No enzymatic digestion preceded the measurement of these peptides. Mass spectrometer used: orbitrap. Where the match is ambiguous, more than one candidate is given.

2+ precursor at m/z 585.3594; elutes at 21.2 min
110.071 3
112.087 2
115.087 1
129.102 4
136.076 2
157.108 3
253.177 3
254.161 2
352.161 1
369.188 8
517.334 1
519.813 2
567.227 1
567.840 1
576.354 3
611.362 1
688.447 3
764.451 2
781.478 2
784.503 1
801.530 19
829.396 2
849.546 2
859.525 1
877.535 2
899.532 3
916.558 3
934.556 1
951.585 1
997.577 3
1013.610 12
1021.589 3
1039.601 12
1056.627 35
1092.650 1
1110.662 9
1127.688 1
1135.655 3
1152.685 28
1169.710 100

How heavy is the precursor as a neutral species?
First m/z − 1.00728, then × 2: 1168.704 Da.

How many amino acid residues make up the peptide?
It contains 10 residues.

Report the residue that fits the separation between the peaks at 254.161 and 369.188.
The two peaks differ by 115.027; this matches aspartate (D), residue mass 115.027.

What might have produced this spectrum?
RPDKRKLGSL
Certainty: 0.99

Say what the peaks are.
1169.710: p
801.530: y7
1013.610: y9
369.188: b3
576.354: p-H2O++
916.558: y8
1021.589: b9-NH3
899.532: y8-NH3
254.161: b2
764.451: b6-NH3
781.478: b6
877.535: b7-NH3
519.813: b9++
112.087: imm. R-NH3
517.334: y5
934.556: b8-NH3
784.503: y7-NH3
951.585: b8
352.161: b3-NH3

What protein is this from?
Sec1 family domain-containing protein 2 (SCFD2, Q8WU76), residues 191 to 200.

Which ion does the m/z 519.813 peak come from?
The m/z 519.813 peak is b9++, meaning the first 9 residues (RPDKRKLGS), charge 2+.